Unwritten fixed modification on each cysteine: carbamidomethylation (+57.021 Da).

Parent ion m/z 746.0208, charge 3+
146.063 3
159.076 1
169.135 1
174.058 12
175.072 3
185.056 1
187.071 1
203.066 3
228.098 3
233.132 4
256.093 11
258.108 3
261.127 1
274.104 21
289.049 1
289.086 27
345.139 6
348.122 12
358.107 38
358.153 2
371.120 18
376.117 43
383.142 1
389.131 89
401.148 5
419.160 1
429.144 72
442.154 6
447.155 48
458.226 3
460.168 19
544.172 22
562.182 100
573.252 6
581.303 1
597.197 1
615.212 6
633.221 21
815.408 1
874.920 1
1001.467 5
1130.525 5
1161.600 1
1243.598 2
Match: M[Oxidation]LDILEDFLEGEGYKYER [fairly high]
Modified residues: oxidation on M1
Molecular formula: C100H150N22O34S
Intensity explained: 3%
Backbone bonds with an ion: 5 of 17
Observed mass: 2235.041 Da
Fragment ions:
1001.467  y8
1130.525  y9
233.132  a2
1243.598  y10
815.408  y6
261.127  b2

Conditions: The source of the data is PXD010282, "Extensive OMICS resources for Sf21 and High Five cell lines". Organisms in this study: Spodoptera frugiperda and Trichoplusia ni. Sample details: strain: High Five; material: cells; extract: tryptic peptides, high pH reversed-phase prefractionated; method: MaxQuant Andromeda peak list, HCD FTMS. The peptides result from digestion with trypsin. Fragments with a clear isotope pattern were recalculated as singly charged ions.